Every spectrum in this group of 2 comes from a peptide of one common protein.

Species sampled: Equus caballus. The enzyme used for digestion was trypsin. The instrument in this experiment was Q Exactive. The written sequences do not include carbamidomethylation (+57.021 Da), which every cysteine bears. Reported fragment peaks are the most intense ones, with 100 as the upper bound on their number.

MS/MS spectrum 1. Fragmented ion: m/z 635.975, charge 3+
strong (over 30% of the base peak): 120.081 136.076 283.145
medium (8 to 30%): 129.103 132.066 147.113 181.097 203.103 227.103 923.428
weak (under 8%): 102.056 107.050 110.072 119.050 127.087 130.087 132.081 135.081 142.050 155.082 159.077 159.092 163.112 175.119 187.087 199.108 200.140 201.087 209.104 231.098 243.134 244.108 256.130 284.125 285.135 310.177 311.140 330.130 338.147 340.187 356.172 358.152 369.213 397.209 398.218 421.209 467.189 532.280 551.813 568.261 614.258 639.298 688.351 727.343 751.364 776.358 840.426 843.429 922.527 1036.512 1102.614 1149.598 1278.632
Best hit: YFYGPELLFHAEEYK
Chance of being right: 0.99
Close rivals: none
Peak annotations: 147.113 y1 +K; 310.177 y2 +Y; 568.261 y4 +EE; 639.298 y5 +A; 776.358 y6 +H; 923.428 y7 +F; 1036.512 y8 +L; 1149.598 y9 +L; 1278.632 y10 +E; 688.351 y11++ +P; 311.140 b2 +YF; 129.103 y1-H2O; 130.087 y1-NH3; 421.209 y3-H2O; 283.145 a2; 127.087 int(GP-CO); 155.082 int(GP); 199.108 int(PE-CO); 201.087 int(AE); 209.104 int(HA); 227.103 int(PE); 243.134 int(EL); 284.125 int(GPE); 285.135 int(FH); 330.130 int(AEE); 338.147 int(HAE); 340.187 int(PEL); 356.172 int(FHA); 397.209 int(GPEL); 398.218 int(LFH); 467.189 int(HAEE); 102.056 immonium E; 110.072 immonium H; 120.081 immonium F; 136.076 immonium Y

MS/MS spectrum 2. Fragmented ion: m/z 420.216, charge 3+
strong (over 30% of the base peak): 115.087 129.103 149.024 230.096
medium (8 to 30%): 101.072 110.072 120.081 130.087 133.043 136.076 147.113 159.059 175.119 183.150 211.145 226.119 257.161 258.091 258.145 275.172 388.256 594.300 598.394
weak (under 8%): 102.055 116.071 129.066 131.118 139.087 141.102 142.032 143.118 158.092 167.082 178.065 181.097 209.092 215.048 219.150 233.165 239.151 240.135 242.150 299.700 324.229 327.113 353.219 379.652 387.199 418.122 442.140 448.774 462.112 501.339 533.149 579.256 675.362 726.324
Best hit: (+26)-ACCDKPLLQK
Chance of being right: 0.90
Close rivals: none
Peak annotations: 147.113 y1 +K; 275.172 y2 +Q; 388.256 y3 +L; 501.339 y4 +L; 598.394 y5 +P; 299.700 y5++; 258.091 b2 +(+26)-AC; 418.122 b3 +C; 533.149 b4 +D; 379.652 b6++ +KP; 129.103 y1-H2O; 130.087 y1-NH3; 257.161 y2-H2O; 258.145 y2-NH3; 230.096 a2; 324.229 int(PLL); 101.072 immonium Q; 133.043 immonium C(cam)

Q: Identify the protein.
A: Albumin (ALB, P35747).

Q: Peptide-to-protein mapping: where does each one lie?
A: YFYGPELLFHAEEYK (171-185), ACCDKPLLQK (300-309).

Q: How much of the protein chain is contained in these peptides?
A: They account for 25 of the protein's 607 residues (4%).